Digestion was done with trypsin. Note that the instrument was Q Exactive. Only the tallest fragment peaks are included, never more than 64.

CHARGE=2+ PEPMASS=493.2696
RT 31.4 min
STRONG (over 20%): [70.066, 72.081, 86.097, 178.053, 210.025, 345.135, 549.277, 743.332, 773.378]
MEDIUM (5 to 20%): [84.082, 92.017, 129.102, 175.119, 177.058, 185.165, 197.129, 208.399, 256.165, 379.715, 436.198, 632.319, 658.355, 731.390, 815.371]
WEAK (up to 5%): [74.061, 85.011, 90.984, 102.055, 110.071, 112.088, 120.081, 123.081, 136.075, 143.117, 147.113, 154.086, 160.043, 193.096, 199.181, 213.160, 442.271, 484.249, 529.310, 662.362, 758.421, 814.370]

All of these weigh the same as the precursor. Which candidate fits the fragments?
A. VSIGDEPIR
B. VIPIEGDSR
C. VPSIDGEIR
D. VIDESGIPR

D

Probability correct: 99%
Fragment matches: 175.119 [y1] | 529.310 [y5] | 658.355 [y6] | 773.378 [y7] | 213.160 [b2] | 185.165 [a2] | 70.066 [immonium P] | 72.081 [immonium V] | 86.097 [immonium L/I] | 102.055 [immonium E] | 112.088 [immonium R-17]
Looks chimeric with: EGRPSTDAILTC(cam)R/3 at m/z 492.58, with 436.198 [y3] | 549.277 [y4] | 662.362 [y5] | 743.332 [b7] | 814.370 [b8]